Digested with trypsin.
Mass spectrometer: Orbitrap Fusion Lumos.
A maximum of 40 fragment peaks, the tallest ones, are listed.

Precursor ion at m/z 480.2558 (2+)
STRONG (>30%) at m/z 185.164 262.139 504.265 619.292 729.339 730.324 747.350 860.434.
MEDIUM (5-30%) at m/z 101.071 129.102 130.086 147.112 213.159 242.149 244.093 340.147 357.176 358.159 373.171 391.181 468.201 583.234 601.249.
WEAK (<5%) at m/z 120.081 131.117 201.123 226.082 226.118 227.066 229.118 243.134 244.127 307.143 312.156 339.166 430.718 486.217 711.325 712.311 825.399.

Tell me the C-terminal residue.
Lysine [K].

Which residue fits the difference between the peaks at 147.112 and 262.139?
Measured gap 115.027 versus residue mass 115.027: a match to aspartate (D).

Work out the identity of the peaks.
immonium Q: 101.071
y1-H2O: 129.102
y1-NH3: 130.086
y1: 147.112
a2: 185.164
internal-DL-CO: 201.123
b2: 213.159
internal-DL: 229.118
internal-LQ: 242.149
internal-LE: 243.134
internal-QD: 244.093
y2-H2O: 244.127
y2: 262.139
internal-DLE-H2O: 340.147
internal-LQD: 357.176
internal-DLE: 358.159
y3-H2O: 373.171
y3: 391.181
y7 2+: 430.718
internal-QDLE: 486.217
y4: 504.265
y5: 619.292
y6-H2O: 729.339
y6-NH3: 730.324
y6: 747.350
y7: 860.434

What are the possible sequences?
- VLQDLEDK: very strong, 99%

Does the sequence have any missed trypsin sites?
No missed sites.

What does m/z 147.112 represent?
The signal at m/z 147.112 is annotated y1: the last residue (K), charge 1+.

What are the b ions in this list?
b2.